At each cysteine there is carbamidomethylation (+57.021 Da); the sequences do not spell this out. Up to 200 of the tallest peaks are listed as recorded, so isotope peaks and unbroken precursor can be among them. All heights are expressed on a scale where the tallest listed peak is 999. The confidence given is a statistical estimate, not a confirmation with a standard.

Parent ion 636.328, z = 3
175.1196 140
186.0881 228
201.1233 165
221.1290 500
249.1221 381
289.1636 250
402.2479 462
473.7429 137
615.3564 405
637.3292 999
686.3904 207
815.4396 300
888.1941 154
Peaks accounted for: 175.1196 y1+ +R | 289.1636 y3+ +GG | 402.2479 y4+ +I | 615.3564 y6+ +NV | 686.3904 y7+ +A | 815.4396 y8+ +E | 249.1221 b2+ +TF | 221.1290 a2+ | 186.0881 int AN
Assignment: TFANAVDLLM[+15.9949]EANVIGGR (90%)
Mods: oxidation on M10; Calculated mass: 1905.9618 Da; Matched intensity: 66%; Cleavages seen: 7 of 17; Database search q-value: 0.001; Order not fixed by the main ion series: T1-F2, A3-M10, N13-V14

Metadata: The sample was taken from Cupriavidus metallidurans CH34. For digestion, trypsin was used. Run on Orbitrap Exploris 480, fragmented with HCD.